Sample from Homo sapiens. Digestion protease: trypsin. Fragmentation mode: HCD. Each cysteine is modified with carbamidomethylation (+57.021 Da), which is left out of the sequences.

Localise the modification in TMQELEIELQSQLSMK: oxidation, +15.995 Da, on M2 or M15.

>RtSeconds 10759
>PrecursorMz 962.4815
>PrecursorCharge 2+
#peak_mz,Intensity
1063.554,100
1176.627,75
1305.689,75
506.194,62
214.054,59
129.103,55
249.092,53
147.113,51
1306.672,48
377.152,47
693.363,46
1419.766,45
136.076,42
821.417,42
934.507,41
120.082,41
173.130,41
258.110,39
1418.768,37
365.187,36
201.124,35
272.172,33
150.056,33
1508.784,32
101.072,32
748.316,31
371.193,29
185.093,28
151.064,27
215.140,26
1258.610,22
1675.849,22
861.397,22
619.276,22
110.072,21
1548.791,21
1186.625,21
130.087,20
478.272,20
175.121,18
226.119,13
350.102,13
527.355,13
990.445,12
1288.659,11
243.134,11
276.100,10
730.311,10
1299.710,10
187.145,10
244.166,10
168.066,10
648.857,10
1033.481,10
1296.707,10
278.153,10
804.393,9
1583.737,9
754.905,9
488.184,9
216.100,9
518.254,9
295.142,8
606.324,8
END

The modified residue is M2: TM[Oxidation]QELEIELQSQLSMK. Supporting ion data: y9+ at 1063.554, y10+ at 1176.627 and y11+ at 1305.689. Fit: M2, not M15.

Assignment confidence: 0.99
Ions assigned:
immonium Q: 101.072
y1-H2O+: 129.103
y1-NH3+: 130.087
y1+: 147.113
internal LS-CO: 173.130
b2-CH4SO+: 185.093
internal LS: 201.124
internal EL-CO: 215.140
internal QS: 216.100
internal EL: 243.134
b2+: 249.092
internal QE: 258.110
internal M[Oxidation]Q: 276.100
y2+: 278.153
y3+: 365.187
internal QEL: 371.193
b3+: 377.152
y4+: 478.272
b4-H2O+: 488.184
b4+: 506.194
y5+: 606.324
b5+: 619.276
y6+: 693.363
b6-H2O+: 730.311
b6+: 748.316
y7-NH3+: 804.393
y7+: 821.417
b7+: 861.397
y8+: 934.507
b8+: 990.445
y9+: 1063.554
y10+: 1176.627
y11-NH3+: 1288.659
y11+: 1305.689
y12+: 1418.768
y12+ M+1: 1419.766
y14+: 1675.849